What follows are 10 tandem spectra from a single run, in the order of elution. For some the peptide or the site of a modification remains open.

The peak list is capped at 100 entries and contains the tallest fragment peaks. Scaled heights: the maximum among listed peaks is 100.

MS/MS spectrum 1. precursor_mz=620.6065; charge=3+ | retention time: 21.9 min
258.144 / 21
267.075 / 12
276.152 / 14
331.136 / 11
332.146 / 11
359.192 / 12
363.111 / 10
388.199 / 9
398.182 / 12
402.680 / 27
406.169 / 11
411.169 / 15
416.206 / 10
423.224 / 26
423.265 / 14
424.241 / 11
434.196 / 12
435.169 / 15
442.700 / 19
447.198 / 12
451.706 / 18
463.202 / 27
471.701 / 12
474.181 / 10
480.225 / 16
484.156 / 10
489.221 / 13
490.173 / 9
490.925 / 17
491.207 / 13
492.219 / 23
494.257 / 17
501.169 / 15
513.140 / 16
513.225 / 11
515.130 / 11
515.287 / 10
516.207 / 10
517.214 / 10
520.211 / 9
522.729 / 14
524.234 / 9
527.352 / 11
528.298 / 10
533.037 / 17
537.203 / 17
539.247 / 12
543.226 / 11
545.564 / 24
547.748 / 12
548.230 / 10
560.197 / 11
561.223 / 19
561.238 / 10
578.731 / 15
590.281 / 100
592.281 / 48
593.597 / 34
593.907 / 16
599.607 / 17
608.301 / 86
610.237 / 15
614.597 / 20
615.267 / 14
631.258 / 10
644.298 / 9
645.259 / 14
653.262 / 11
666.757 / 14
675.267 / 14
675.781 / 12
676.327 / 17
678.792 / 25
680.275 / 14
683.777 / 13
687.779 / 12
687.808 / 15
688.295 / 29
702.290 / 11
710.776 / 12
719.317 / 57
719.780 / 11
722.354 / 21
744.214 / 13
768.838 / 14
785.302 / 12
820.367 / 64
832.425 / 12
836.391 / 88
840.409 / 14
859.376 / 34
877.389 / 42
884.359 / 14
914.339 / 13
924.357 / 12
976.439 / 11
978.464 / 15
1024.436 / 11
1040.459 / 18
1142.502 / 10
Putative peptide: KMC(cam)AVETGM(ox)NNNAFEK (0.99)
Molecular formula: C75H122N22O27S3
Intensity explained: 41%
Stretches of unproven order: K1-A4, E15-K16
Fragment annotation: 276.15 y2, 423.22 y3, 494.26 y4, 608.30 y5, 722.35 y6, 836.39 y7, 492.22 y8^2, 1040.46 y9, 491.21 b4, 590.28 b5, 719.32 b6, 820.37 b7, 877.39 b8, 1024.44 b9, 683.78 b12^2, 258.14 y2-18, 474.18 b4-17, 702.29 b6-17, 859.38 b8-18, 561.22 b10-17^2, 675.27 b12-17^2, 710.78 b13-17^2, 614.60 precursor-18^3, 447.20 internal-NNAF, 490.17 internal-M(ox)NNN

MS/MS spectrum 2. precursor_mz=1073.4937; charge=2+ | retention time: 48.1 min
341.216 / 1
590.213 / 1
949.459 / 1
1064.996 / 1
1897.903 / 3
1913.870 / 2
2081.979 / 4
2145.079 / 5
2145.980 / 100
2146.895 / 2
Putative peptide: M(ox)TPMMPDSVEANKDIEPPK (0.60)
Fragment annotation: 341.22 y3, 1897.90 y17, 949.46 y17^2, 590.21 b5-18, 1065.00 precursor-17^2, 2145.98 precursor

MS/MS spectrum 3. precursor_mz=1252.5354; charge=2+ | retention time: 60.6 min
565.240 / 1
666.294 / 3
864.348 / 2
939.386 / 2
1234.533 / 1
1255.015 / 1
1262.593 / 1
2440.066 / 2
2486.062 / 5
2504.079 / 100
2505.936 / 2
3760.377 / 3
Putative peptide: FM(ox)AQATSEGSSEYYEDM(ox)ATLLK (0.60)
Fragment annotation: 1262.59 y10, 565.24 b5, 666.29 b6, 939.39 b9, 864.35 b8-18, 2504.08 precursor

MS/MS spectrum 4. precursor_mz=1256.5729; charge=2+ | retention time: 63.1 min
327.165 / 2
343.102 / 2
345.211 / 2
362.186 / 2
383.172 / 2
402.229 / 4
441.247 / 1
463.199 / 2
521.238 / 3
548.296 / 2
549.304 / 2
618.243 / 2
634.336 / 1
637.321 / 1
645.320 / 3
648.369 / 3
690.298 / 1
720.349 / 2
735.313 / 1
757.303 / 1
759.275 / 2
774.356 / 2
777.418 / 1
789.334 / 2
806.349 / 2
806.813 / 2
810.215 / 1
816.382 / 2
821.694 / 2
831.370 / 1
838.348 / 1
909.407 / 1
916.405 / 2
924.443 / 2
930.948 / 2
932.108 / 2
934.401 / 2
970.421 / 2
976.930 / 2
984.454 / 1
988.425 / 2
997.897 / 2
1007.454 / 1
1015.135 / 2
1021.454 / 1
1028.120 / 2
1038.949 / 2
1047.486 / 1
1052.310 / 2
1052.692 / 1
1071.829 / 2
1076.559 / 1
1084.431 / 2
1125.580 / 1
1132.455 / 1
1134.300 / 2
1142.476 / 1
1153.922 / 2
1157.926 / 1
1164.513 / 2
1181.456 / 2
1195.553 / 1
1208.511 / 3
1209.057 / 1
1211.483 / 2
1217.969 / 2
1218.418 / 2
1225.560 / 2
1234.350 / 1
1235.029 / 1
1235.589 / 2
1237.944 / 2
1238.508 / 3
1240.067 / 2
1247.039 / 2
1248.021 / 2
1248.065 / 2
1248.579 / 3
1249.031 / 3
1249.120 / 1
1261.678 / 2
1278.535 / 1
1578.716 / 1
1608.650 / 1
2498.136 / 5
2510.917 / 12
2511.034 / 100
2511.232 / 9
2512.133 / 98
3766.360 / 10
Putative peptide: SVTMC(cam)GVAQEDVSENQEVFGPTK (0.90)
Molecular formula: C104H166N28O40S2
Intensity explained: 33%
Stretches of unproven order: S1-M4, C5-V7, E10-V12, S13-Q16, P21-K23
Fragment annotation: 345.21 y3, 402.23 y4, 549.30 y5, 648.37 y6, 777.42 y7, 1235.59 y11, 1578.72 y14, 1047.49 y19^2, 735.31 b7, 806.35 b8, 934.40 b9, 1038.95 y19-17^2, 618.24 b6-18, 916.41 b9-18, 1248.07 precursor-17^2, 2512.13 precursor

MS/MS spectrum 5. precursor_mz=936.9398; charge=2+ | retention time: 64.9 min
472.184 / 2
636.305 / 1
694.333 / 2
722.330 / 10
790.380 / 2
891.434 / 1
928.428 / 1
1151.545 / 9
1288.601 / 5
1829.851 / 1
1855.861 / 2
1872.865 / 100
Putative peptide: (pyro)-QQMTLHPYTPFDQQR (0.90)
Molecular formula: C83H121N23O25S
Intensity explained: 97%
Stretches of unproven order: Q1-T4, P7-Y8, P10-R15
Fragment annotation: 790.38 y6, 891.43 y7, 1151.55 y9, 1288.60 y10, 472.18 b4, 722.33 b6, 694.33 a6, 928.43 precursor-17^2, 1872.87 precursor

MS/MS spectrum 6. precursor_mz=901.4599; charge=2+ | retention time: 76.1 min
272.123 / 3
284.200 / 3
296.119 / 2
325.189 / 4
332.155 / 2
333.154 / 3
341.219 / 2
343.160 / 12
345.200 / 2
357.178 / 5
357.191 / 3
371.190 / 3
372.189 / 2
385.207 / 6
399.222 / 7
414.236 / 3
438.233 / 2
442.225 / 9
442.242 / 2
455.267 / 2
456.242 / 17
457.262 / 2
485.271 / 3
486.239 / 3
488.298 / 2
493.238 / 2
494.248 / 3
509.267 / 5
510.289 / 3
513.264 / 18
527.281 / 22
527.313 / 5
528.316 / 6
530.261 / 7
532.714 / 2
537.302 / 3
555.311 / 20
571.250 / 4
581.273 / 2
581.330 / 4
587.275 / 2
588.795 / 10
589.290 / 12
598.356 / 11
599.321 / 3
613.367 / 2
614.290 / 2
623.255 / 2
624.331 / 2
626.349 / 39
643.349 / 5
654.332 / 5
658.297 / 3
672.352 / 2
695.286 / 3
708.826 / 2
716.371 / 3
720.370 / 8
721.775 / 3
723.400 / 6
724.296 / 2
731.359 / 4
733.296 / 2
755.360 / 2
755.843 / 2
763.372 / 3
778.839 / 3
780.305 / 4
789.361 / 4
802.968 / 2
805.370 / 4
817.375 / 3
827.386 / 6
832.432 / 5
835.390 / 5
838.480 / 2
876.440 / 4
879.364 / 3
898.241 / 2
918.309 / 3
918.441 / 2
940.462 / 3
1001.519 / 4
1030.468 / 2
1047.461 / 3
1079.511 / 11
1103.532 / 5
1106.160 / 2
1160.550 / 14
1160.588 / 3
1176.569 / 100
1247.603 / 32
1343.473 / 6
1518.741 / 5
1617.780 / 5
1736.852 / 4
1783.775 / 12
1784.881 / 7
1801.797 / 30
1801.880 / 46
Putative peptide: no reliable match

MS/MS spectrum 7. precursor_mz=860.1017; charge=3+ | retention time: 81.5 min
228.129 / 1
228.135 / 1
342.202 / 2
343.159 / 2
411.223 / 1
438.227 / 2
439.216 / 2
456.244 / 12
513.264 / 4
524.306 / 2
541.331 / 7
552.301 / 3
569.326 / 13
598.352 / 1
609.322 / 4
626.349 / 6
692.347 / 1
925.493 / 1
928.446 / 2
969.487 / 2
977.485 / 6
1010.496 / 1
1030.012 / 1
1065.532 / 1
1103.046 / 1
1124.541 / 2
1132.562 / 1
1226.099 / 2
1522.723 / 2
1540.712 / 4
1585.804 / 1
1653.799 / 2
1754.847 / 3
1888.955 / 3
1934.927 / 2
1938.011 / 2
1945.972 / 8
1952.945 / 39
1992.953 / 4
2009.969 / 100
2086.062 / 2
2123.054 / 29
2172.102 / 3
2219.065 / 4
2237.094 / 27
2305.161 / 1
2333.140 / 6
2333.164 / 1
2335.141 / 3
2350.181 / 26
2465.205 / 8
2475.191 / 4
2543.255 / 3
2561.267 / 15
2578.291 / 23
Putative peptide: IDLNLGPTTIQNHDLTYM(ox)FLSR (0.90)
Molecular formula: C114H180N30O36S
Intensity explained: 82%
Stretches of unproven order: Q11-R22
Fragment annotation: 1540.71 y12, 1653.80 y13, 1754.85 y14, 928.45 y15^2, 1952.95 y16, 2009.97 y17, 2123.05 y18, 2237.09 y19, 2350.18 y20, 2465.21 y21, 342.20 b3, 456.24 b4, 569.33 b5, 626.35 b6, 925.49 b9, 1888.96 y16-64, 1934.93 y16-18, 1945.97 y17-64, 1992.95 y17-17, 2219.07 y19-18, 2333.16 y20-17, 439.22 b4-17, 552.30 b5-17, 609.32 b6-17, 541.33 a5, 598.35 a6, 2578.29 precursor, 228.14 internal-LN, 343.16 internal-DLN

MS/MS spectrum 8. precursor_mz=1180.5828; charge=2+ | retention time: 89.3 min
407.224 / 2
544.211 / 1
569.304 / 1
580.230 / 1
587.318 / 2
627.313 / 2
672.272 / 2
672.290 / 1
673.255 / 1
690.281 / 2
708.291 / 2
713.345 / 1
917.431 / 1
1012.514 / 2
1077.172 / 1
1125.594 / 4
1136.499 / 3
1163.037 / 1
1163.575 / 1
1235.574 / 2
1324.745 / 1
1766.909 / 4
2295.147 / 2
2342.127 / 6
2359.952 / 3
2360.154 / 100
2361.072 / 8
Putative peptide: GGGYGSTQPTMVVLQGLSGYLM(ox)K (0.90)
Molecular formula: C103H166N26O33S2
Intensity explained: 75%
Stretches of unproven order: G1-T7, P9-V12, Q15-S18, G19-Y20, L21-K23
Fragment annotation: 407.22 y3, 627.31 y5, 1012.51 y9, 1125.59 y10, 580.23 b7, 708.29 b8, 1136.50 b12, 1235.57 b13, 690.28 b8-18, 2360.15 precursor

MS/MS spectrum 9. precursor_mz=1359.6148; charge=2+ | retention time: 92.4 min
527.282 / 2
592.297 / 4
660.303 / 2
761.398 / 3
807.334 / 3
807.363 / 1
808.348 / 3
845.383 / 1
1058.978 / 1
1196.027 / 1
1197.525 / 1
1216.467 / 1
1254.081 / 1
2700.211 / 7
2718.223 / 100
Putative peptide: DVLSGMGM(ox)PDIFSNGADFSGISEDLK (0.60)
Fragment annotation: 761.40 y7, 1196.03 y23^2, 660.30 b7, 807.33 b8, 2718.22 precursor

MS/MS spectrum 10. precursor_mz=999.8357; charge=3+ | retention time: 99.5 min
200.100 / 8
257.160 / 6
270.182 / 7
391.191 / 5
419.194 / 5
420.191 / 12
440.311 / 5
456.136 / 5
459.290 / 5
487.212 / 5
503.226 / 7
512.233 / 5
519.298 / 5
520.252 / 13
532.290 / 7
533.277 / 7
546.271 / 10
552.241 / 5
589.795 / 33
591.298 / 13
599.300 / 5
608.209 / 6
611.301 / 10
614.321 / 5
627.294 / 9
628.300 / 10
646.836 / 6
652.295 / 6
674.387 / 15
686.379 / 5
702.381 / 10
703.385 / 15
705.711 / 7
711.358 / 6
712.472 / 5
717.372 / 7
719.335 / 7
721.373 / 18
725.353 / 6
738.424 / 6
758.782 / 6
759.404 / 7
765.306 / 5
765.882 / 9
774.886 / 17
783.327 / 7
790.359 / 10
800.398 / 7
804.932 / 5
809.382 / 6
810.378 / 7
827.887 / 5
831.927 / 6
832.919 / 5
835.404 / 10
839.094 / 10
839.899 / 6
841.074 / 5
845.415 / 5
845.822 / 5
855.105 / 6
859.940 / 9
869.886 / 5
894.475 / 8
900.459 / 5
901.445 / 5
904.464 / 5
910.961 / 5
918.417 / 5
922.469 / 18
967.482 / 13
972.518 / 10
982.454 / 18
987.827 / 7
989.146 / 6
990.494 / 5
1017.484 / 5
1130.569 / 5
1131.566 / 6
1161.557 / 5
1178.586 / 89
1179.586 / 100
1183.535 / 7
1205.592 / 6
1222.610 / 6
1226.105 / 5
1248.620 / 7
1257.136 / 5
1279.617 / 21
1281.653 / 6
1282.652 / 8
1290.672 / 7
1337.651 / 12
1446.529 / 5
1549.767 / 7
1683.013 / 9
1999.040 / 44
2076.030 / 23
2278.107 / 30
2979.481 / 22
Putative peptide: FDGVLGLGYPSLAEELGTPVFDSIMNQK (0.90)
Molecular formula: C136H209N31O43S
Intensity explained: 44%
Stretches of unproven order: F1-V4, L5-L7, P10-A13, E14-G17, P19-V20, S23-I24, M25-K28
Fragment annotation: 520.25 y4, 835.40 y7, 982.45 y8, 1178.59 y10, 589.80 y10^2, 1279.62 y11, 2076.03 y19, 419.19 b4, 702.38 b7, 759.40 b8, 922.47 b9, 1290.67 b13, 2278.11 b22, 257.16 y2-18, 503.23 y4-17, 1161.56 y10-17, 845.42 y15-18^2, 1281.65 y24-17^2, 904.46 b9-18, 674.39 a7, 894.48 a9, 270.18 internal-GVL, 627.29 internal-PSLAEE, 1179.59 y10 M+1

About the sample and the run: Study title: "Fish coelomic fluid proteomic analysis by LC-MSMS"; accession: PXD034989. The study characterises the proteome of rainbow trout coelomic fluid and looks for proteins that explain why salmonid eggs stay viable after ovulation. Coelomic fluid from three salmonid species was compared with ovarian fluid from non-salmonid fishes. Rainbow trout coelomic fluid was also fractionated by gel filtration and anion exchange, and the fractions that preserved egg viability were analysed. The digest was prepared with trypsin. The spectra were recorded on timsTOF Pro.